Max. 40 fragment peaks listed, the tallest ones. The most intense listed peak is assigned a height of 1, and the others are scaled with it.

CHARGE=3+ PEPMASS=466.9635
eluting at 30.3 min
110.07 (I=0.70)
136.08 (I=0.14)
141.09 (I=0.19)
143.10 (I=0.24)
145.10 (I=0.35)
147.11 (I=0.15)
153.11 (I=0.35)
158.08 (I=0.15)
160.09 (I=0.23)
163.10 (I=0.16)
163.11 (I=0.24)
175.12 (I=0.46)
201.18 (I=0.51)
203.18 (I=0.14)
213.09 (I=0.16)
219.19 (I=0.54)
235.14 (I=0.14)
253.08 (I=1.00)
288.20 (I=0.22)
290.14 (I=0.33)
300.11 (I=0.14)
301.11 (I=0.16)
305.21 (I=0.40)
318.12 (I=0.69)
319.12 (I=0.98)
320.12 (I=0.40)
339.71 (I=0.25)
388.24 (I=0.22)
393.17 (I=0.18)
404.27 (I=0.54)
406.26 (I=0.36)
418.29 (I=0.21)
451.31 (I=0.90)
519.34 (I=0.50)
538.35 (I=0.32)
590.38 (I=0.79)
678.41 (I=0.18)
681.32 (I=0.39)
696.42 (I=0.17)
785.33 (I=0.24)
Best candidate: (itraq8)-TIALGTSK(itraq8) (firm)
Chemical formula: C48[13C]14H111N15[15N]2O18; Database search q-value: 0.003; Taxon: Penaeus vannamei; Observed mass: 1397.869 Da
Peak assignments: 339.71 y4-H2O++, 406.26 b1+, 451.31 y1+, 519.34 b2+, 538.35 y2+, 590.38 b3+, 678.41 y4-H2O+, 696.42 y4+

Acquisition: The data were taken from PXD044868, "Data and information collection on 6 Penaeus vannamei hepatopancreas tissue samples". The sample analysed here came from Penaeus vannamei. Proteolytic enzyme: trypsin. Instrument: Q Exactive HF.